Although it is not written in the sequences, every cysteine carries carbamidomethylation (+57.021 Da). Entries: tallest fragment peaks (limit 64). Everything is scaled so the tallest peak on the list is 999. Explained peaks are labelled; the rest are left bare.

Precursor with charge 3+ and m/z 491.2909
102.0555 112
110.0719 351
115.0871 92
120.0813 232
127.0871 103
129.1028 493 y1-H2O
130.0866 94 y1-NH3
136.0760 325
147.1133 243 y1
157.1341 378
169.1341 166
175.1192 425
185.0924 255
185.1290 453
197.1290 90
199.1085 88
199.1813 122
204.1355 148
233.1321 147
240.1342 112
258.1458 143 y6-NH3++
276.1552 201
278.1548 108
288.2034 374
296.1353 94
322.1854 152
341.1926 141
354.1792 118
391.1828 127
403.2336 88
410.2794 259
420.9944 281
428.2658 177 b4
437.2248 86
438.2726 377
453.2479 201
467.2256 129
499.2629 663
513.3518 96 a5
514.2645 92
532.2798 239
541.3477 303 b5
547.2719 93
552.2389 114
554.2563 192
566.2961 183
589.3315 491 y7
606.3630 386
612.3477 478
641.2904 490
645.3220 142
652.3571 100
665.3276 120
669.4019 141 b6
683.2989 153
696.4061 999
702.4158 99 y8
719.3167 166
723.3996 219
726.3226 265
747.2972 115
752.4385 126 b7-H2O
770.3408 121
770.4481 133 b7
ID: RVATIQTLGGSGALK, probability 90%
Formula: C63H114N20O20; Calculated mass: 1470.8518 Da; Bonds covered: 6 of 14; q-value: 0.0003; Precursor neutral mass: 1470.851 Da

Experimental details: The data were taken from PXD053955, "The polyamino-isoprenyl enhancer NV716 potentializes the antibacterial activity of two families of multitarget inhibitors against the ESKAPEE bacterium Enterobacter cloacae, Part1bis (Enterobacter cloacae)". The origin of the sample is Enterobacter cloacae. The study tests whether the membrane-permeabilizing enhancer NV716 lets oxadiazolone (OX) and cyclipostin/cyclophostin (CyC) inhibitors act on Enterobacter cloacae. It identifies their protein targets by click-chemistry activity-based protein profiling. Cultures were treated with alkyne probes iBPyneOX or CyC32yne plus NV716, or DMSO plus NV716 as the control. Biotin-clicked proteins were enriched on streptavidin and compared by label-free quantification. Proteins were subjected to digestion with trypsin. Instrument for these spectra: Q Exactive Plus. These are deconvoluted peaks, so an ion of higher charge, the precursor included, can appear at its 1+ m/z.